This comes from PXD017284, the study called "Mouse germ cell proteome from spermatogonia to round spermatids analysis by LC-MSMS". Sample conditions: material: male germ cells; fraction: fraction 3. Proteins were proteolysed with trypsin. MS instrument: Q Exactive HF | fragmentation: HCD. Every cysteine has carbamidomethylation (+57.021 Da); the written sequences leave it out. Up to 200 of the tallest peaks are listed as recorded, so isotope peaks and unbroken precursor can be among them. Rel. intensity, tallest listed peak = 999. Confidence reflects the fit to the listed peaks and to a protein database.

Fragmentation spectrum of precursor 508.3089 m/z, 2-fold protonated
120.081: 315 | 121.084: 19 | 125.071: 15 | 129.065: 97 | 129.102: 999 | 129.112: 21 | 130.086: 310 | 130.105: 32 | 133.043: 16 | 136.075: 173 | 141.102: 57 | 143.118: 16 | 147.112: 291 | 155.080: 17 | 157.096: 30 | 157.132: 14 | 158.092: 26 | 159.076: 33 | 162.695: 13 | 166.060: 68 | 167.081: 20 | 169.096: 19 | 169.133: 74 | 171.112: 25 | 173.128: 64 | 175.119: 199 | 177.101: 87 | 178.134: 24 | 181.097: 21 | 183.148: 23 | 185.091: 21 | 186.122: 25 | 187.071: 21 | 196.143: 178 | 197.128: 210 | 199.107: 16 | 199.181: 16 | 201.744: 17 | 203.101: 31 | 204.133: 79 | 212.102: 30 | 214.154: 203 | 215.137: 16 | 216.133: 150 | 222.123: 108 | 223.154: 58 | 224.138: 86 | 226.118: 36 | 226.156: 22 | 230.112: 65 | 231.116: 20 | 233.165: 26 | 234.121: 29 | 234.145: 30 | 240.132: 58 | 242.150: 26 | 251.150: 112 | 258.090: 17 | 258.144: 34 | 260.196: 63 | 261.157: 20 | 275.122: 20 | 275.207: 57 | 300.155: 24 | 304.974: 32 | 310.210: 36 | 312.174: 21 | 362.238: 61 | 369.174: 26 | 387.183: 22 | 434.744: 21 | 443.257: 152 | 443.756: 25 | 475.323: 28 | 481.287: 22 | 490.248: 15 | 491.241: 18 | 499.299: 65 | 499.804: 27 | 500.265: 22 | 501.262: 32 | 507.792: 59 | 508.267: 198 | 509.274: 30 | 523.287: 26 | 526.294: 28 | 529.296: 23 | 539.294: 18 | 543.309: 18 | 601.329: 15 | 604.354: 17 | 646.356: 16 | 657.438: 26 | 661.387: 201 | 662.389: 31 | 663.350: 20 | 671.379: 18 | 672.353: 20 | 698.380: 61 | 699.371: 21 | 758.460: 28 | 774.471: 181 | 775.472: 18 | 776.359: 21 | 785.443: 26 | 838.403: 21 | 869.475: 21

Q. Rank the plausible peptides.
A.
#1 QIIGEISKK | 0.99

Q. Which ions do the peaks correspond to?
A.
mz,ion
129.102,y1-H2O
130.086,y1-NH3
130.105,y1-H2O isotope
147.112,y1
214.154,a2
224.138,b2-H2O
242.150,b2
275.207,y2
300.155,internal IGE
362.238,y3
475.323,y4
499.299,p-H2O++
499.804,p-H2O++ isotope
523.287,b5-H2O
661.387,y6
662.389,y6 isotope
774.471,y7
775.472,y7 isotope

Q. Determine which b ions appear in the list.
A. b2.

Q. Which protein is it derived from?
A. Pre-mRNA-splicing factor ISY1 homolog (Isy1, Q69ZQ2), residues 48 to 56; it is shared, with other genes numbering 1.

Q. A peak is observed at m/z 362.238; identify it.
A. m/z 362.238, ion y3, the last 3 residues (SKK), charge 1+.